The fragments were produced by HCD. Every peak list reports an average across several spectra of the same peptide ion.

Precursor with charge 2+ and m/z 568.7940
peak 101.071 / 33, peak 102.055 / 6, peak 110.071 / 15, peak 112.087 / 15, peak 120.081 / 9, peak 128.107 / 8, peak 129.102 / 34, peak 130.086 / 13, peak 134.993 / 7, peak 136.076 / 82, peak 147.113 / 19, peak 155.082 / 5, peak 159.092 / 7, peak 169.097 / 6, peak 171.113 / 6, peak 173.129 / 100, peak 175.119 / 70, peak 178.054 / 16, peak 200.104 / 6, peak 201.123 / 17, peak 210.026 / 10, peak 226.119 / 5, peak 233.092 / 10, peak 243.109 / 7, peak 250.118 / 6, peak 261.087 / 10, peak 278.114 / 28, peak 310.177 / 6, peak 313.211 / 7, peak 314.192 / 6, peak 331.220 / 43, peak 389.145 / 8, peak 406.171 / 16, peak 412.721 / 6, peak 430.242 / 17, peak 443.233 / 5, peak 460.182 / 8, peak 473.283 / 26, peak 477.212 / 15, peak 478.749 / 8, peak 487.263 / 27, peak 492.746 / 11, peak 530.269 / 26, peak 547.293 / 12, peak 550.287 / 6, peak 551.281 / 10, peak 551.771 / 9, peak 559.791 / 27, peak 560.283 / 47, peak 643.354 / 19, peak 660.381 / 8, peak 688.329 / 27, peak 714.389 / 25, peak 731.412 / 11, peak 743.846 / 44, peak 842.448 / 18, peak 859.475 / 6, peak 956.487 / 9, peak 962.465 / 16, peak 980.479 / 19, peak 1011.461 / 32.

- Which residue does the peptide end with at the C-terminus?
  R, that is, arginine.

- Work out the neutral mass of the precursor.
  (m/z − 1.00728) × 2 = 1135.573 Da.

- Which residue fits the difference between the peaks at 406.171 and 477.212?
  The interval measures 71.041 and matches alanine (A), residue mass 71.037.

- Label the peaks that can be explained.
  175.119,y1 +R
331.220,y2 +R
547.293,y4 +SE
660.381,y5 +L
731.412,y6 +A
859.475,y7 +Q
430.242,y7^2
487.263,y8^2 +N
278.114,b2 +YN
406.171,b3 +Q
477.212,b4 +A
962.465,b8
313.211,y2-H2O
314.192,y2-NH3
443.233,y3-NH3
530.269,y4-NH3
643.354,y5-NH3
714.389,y6-NH3
842.448,y7-NH3
956.487,y8-NH3
478.749,y8-NH3^2
261.087,b2-NH3
389.145,b3-NH3
460.182,b4-NH3
250.118,a2
559.791,p-H2O^2
560.283,p-NH3^2
173.129,internal LS-CO
200.104,internal QA
201.123,internal LS
243.109,internal NQ
101.071,Q immonium
102.055,E immonium
112.087,R-NH3 immonium
136.076,Y immonium

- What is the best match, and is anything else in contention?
  YNQALSERR
Reliability: 99%

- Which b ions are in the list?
  b2, b3, b4 and b8.

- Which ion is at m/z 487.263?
  Ion y8^2 is the peak at m/z 487.263: the last 8 residues (NQALSERR), charge 2+.

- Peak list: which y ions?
  y1, y2, y4, y5, y6, y7 and y8.